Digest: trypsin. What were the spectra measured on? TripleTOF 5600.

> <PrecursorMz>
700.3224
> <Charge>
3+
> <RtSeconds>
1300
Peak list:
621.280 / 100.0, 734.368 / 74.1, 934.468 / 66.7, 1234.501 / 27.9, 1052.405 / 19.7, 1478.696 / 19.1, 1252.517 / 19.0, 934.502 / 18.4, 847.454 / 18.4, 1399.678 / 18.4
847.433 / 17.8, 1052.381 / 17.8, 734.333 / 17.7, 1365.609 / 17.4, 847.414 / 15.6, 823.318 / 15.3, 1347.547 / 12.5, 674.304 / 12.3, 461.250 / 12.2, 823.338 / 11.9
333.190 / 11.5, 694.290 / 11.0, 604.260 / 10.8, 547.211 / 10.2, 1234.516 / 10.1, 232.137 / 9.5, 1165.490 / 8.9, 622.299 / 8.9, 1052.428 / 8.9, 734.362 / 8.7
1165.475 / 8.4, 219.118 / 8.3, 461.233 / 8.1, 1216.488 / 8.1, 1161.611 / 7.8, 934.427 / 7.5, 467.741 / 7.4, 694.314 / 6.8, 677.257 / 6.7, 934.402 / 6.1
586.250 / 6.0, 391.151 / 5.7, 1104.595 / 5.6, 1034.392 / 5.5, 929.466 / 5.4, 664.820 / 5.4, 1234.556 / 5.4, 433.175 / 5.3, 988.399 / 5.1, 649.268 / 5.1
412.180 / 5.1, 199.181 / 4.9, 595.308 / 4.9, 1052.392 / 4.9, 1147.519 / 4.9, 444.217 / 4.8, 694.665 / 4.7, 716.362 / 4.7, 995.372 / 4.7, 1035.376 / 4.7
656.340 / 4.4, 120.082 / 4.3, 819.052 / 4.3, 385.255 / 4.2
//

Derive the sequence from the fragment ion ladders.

Precursor: m/z 700.3224; charge: 3+; neutral mass: 2097.945 Da.

Take water plus a proton (19.018) as the start and read the y series from the C-terminus:
y2 232.137: +213.119 = a gap (could be G + R, or N + V, in either order)
y3 333.190: +101.053 = T
y4 461.250: +128.060 = Q
y5 621.280: +160.030 = C(+57.02)
y6 734.362: +113.082 = L/I
y7 847.454: +113.092 = L/I
y8 934.468: +87.014 = S
y ion 1161.611: +227.143 = a gap (could be A + R, or L/I + N, or Q + V, in either order)
MH+ exceeds the last y ion by 937.34, corresponding to unidentified residues

b series | from N-terminus | start H+ (1.007):
b ion 433.175: +432.168 = unidentified residues
b ion 547.211: +114.036 = N
b ion 694.290: +147.079 = F
b ion 823.338: +129.048 = E
b ion 995.372: +172.034 = a gap (could be D + G, in either order)
b ion 1052.405: +57.033 = G
b ion 1165.490: +113.085 = L/I
b ion 1252.517: +87.027 = S
b ion 1365.609: +113.092 = L/I
b ion 1478.696: +113.087 = L/I

Across the two ladders, b 823.338 to the complement of y 1161.611: 115.01 = a mass that would fit D
Across the two ladders, b 995.372 to the complement of y 1161.611: 57.02 = G

Putting the steps together: [432.168]NFE[115.01]GGLSLLC(cam)QT[213.119]. This is not a full sequence. L stands for leucine or isoleucine, which have the same mass.

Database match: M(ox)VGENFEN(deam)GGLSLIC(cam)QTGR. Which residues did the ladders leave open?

M(ox)VGE weighs 432.168, for the gap of 432.168.
N(deam) weighs 115.027, for the gap of 115.01.
GR weighs 213.123, for the gap of 213.119.
The whole peptide comes to 2097.946 Da, against 2097.945 measured.

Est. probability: 98%
Peak identities:
imm(F): 120.082
a2: 219.118
y2: 232.137
y3: 333.190
b4: 433.175
y4-17: 444.217
y4: 461.250
y8^2: 467.741
b5: 547.211
y5-17: 604.260
y5: 621.280
b6-17: 677.257
b6: 694.290
prec-18^3: 694.314
prec-17^3: 694.665
y6-18: 716.362
y6: 734.362
b7: 823.338
y7: 847.454
y8: 934.468
b10-64: 988.399
b9: 995.372
b10-18: 1034.392
b10-17: 1035.376
b10: 1052.405
y10: 1104.595
y11: 1161.611
b11: 1165.490
b12-18: 1234.501
b12: 1252.517
b13: 1365.609
b14: 1478.696